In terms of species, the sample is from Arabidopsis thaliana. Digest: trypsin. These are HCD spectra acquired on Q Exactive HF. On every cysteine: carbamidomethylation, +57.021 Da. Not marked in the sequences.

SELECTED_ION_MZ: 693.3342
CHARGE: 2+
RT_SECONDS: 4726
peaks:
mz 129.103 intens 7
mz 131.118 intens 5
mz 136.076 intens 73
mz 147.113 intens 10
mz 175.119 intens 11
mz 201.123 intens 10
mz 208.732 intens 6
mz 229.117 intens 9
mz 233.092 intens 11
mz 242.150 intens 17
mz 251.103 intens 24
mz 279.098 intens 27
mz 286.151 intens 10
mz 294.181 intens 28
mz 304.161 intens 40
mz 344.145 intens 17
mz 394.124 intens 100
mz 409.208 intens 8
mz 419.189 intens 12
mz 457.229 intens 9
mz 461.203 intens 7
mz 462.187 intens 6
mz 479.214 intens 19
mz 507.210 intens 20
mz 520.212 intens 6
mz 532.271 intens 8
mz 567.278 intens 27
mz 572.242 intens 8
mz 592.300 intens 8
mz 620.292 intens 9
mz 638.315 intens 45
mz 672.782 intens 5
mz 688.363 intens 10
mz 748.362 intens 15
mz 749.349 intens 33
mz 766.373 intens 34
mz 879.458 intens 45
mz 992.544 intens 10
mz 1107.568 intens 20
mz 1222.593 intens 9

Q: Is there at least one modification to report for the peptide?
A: None to report.

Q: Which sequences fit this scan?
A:
- YDDLLQAGTDFK (0.99)

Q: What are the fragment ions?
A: y1-18 at 129.103, imm(Y) at 136.076, y1 at 147.113, int DL-28 at 201.123, int DL at 229.117, int LQ at 242.150, a2 at 251.103, b2 at 279.098, y2 at 294.181, int DDL at 344.145, b3 at 394.124, y3 at 409.208, int DDLL at 457.229, a4 at 479.214, b4 at 507.210, y5 at 567.278, a5 at 592.300, b5 at 620.292, y6 at 638.315, y7-17 at 749.349, y7 at 766.373, y8 at 879.458, y9 at 992.544, y10 at 1107.568, y11 at 1222.593

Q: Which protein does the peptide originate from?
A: ABC transporter C family member 5 (ABCC5, Q7GB25), residues 829 to 840 (shared; other genes: 1).

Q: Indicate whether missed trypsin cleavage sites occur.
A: Count: 0.